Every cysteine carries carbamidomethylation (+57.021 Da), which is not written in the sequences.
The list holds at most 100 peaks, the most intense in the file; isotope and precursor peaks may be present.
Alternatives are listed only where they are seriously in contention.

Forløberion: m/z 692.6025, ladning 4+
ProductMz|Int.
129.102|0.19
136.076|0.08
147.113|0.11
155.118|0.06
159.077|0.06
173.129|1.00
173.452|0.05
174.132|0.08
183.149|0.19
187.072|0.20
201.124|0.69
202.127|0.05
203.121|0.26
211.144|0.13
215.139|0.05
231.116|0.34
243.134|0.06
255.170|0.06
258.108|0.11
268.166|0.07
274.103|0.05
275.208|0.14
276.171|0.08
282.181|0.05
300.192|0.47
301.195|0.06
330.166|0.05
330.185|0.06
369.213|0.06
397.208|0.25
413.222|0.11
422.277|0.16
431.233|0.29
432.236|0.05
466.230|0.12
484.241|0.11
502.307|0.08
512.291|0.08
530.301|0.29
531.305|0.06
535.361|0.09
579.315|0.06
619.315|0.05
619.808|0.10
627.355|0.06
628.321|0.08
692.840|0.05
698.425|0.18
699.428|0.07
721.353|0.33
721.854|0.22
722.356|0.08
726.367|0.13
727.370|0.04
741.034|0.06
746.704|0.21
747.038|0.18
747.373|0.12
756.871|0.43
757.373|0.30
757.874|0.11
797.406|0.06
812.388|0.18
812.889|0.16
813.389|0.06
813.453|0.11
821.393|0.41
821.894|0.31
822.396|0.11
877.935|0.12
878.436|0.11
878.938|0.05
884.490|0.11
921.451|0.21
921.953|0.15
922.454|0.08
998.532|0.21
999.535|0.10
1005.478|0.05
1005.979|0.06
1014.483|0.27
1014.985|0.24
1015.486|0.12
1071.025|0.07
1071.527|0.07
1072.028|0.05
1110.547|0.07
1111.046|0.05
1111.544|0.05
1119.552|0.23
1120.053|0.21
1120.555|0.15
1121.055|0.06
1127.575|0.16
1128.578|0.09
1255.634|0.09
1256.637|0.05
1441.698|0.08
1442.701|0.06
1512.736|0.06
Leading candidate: SLVMVPLGESLEAGEQENADYLFKK (secure)
Mods: none; Chemical formula: C123H195N29O41S; Theoretical neutral mass: 2766.3786 Da; Mass error: +0.8 ppm; Explained intensity: 94%; Cleavages seen: 21 of 24; Organism: Sulfurospirillum multivorans; Order not fixed by the main ion series: S1-L2, G8-E9, G14-E15
Identified fragments:
y1-H2O	129.102
imm. Y	136.076
y1	147.113
int(GE-CO)	159.077
a2	173.129
a2 isotope	174.132
int(PL-CO)	183.149
int(GE)	187.072
b2	201.124
b2 isotope	202.127
int(VM-CO)	203.121
int(PL)	211.144
int(LE-CO)	215.139
int(VM)	231.116
int(LE)	243.134
int(EQ)	258.108
int(PLG)	268.166
int(GES)	274.103
y2	275.208
int(FK)	276.171
b3-H2O	282.181
b3	300.192
b3 isotope	301.195
int(ESL)	330.166
int(VMV)	330.185
int(PLGE)	397.208
b4-H2O	413.222
y3	422.277
b4	431.233
b4 isotope	432.236
int(PLGES)	484.241
a5	502.307
b5-H2O	512.291
b5	530.301
b5 isotope	531.305
y4	535.361
y10-H2O++	619.315
y10-NH3++	619.808
b6	627.355
y10++	628.321
y5	698.425
y5 isotope	699.428
y12++	721.353
y12++ isotope	721.854
y12++ 2nd isotope	722.356
y20+++	746.704
y20+++ isotope	747.038
y20+++ 2nd isotope	747.373
y13++	756.871
y13++ isotope	757.373
y13++ 2nd isotope	757.874
y14-H2O++	812.388
y14-H2O++ isotope	812.889
y14-H2O++ 2nd isotope	813.389
y6	813.453
y14++	821.393
y14++ isotope	821.894
y14++ 2nd isotope	822.396
y15++	877.935
y15++ isotope	878.436
y15++ 2nd isotope	878.938
y7	884.490
y16++	921.451
y16++ isotope	921.953
y16++ 2nd isotope	922.454
y8	998.532
y8 isotope	999.535
y18-H2O++	1005.478
y18-H2O++ isotope	1005.979
y18++	1014.483
y18++ isotope	1014.985
y18++ 2nd isotope	1015.486
y19++	1071.025
y19++ isotope	1071.527
y19++ 2nd isotope	1072.028
y9-NH3	1110.547
y9-NH3 isotope	1111.544
y20++	1119.552
y20++ isotope	1120.053
y20++ 2nd isotope	1120.555
y20++ 3rd isotope	1121.055
y9	1127.575
y9 isotope	1128.578
y10	1255.634
y10 isotope	1256.637
y12	1441.698
y12 isotope	1442.701

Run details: The study covers Sulfurospirillum multivorans and Sulfurospirillum cavolei NBRC 109482. Recorded for this sample: material: cells; extract: crude extract, short SDS gel cleanup. The digesting enzyme was trypsin. These are HCD spectra acquired on Orbitrap Fusion.